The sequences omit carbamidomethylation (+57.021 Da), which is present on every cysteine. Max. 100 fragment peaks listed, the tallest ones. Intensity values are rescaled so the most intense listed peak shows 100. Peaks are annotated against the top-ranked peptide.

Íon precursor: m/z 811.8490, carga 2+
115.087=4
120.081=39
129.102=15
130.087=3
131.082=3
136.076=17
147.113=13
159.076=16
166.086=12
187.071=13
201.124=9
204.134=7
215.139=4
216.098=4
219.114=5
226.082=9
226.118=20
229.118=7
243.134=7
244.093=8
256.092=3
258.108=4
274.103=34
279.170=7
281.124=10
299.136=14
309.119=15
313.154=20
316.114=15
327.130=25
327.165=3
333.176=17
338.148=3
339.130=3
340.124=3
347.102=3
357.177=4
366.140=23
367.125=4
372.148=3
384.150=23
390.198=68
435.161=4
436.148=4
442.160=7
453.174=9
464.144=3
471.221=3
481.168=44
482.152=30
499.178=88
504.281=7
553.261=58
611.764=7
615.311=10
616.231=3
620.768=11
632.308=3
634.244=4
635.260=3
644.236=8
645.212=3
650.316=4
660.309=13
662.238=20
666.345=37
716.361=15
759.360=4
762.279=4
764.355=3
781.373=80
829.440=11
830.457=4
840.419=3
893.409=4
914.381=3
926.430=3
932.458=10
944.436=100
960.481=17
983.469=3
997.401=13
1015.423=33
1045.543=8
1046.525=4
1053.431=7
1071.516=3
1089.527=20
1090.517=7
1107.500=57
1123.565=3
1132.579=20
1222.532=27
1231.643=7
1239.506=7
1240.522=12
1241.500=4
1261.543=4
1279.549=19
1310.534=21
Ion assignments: 944.436 [y8] | 499.178 [b5-17] | 781.373 [y7] | 390.198 [y4] | 553.261 [y5] | 1107.500 [y9] | 666.345 [y6] | 274.103 [int. TGD] | 1222.532 [y10] | 327.130 [b3-17] | 384.150 [b4-17] | 662.238 [b6-17] | 1279.549 [y11] | 136.076 [imm Y] | 333.176 [y3] | 129.102 [y1-18] | 187.071 [int. GE] | 147.113 [y1] | 226.082 [b2-17] | 201.124 [int. DL-28] | 244.093 [int. GGE] | 442.160 [int. DYY] | 611.764 [y10^2] | 229.118 [int. DL] | 1261.543 [y11-18] | 216.098 [int. NT] | 130.087 [y1-17] | 256.092 [int. TGD-18] | 926.430 [y8-18]
Leading candidate: QNTGDYYDLYGGEK, probability 99%
Matched intensity: 54%
Cleavages seen: 10 of 13
From protein: Tyrosine-protein phosphatase non-receptor type 11 (PTPN11, Q06124)
Location: 57-70
Measured neutral mass: 1621.683 Da
Order not shown by the fragments: Q1-T3, G12-E13
Another precursor seems to contribute: SASGSVSIEEIDLEGK (2+, m/z 810.90): 159.076 [b2] | 204.134 [y2] | 932.458 [y8] | 1045.543 [y9] | 1132.579 [y10] | 1231.643 [y11]

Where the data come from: Source species: Homo sapiens. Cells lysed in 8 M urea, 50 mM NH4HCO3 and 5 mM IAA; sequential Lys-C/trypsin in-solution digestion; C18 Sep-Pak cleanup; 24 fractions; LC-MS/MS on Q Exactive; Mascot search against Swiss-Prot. How were the ions fragmented? By HCD.